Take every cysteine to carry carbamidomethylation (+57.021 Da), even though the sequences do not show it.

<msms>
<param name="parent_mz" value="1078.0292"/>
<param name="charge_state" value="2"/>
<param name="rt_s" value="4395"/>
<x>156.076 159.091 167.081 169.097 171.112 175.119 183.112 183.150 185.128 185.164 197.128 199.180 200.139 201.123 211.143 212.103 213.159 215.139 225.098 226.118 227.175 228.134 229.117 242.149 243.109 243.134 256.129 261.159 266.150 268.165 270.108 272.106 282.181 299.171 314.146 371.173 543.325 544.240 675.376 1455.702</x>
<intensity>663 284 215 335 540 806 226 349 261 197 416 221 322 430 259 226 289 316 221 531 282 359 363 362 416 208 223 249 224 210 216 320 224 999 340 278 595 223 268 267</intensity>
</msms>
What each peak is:
156.076 → y1 +H
243.109 → y2 +S
314.146 → y3 +A
544.240 → y5 +TE
171.112 → b2 +GI
299.171 → b3 +Q
225.098 → y2-H2O
Peptide: GIQVYESLISSLSSFTEASH
Est. probability: 90%
Modified residues: none; Calculated mass: 2154.0481 Da; Error: -2.0 ppm; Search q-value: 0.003

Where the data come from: Peptides were generated by digestion with trypsin. Peptide fragmentation: HCD.